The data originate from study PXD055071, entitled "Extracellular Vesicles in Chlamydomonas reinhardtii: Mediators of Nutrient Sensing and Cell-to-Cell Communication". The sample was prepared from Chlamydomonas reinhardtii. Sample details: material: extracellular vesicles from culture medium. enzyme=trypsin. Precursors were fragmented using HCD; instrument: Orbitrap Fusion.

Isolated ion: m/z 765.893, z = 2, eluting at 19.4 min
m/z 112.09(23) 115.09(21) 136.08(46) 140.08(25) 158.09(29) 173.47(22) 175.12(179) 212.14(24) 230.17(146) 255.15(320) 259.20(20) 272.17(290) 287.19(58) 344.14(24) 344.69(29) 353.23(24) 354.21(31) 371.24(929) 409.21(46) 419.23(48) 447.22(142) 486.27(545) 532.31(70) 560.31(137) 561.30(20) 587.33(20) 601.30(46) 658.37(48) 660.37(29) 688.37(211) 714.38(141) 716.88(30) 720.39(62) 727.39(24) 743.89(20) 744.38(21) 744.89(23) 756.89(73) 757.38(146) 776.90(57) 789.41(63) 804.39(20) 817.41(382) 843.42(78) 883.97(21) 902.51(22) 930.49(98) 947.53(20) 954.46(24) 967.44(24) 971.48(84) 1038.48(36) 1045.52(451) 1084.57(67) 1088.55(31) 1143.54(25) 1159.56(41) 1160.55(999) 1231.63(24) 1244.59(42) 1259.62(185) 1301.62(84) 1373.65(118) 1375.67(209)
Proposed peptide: (tmt)-GC(cam)LQEIDDVPR
Confidence in the match: high, 99%
Backbone bonds with an ion: 10 of 10 | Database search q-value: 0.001 | Residues the ladder does not order: none
Ions assigned:
m/z 112.09(23)[immonium R-NH3] 115.09(21)[unknown] 136.08(46)[unknown] 140.08(25)[unknown] 158.09(29)[y1-NH3] 173.47(22)[unknown] 175.12(179)[y1] 212.14(24)[unknown] 230.17(146)[tag ion] 255.15(320)[y2-NH3] 259.20(20)[a1] 272.17(290)[y2] 287.19(58)[b1] 344.14(24)[int IDD] 344.69(29)[unknown] 353.23(24)[y3-H2O] 354.21(31)[y3-NH3] 371.24(929)[y3] 409.21(46)[unknown] 419.23(48)[a2] 447.22(142)[b2] 486.27(545)[y4] 532.31(70)[a3] 560.31(137)[b3] 561.30(20)[unknown] 587.33(20)[unknown] 601.30(46)[y5] 658.37(48)[unknown] 660.37(29)[a4] 688.37(211)[b4] 714.38(141)[y6] 716.88(30)[unknown] 720.39(62)[unknown] 727.39(24)[unknown] 743.89(20)[unknown] 744.38(21)[unknown] 744.89(23)[unknown] 756.89(73)[parent-H2O²⁺] 757.38(146)[parent-NH3²⁺] 776.90(57)[unknown] 789.41(63)[a5] 804.39(20)[unknown] 817.41(382)[b5] 843.42(78)[y7] 883.97(21)[unknown] 902.51(22)[unknown] 930.49(98)[b6] 947.53(20)[unknown] 954.46(24)[y8-NH3] 967.44(24)[unknown] 971.48(84)[y8] 1038.48(36)[unknown] 1045.52(451)[b7] 1084.57(67)[y9] 1088.55(31)[unknown] 1143.54(25)[unknown] 1159.56(41)[unknown] 1160.55(999)[b8] 1231.63(24)[a9] 1244.59(42)[y10] 1259.62(185)[b9] 1301.62(84)[unknown] 1373.65(118)[unknown] 1375.67(209)[unknown]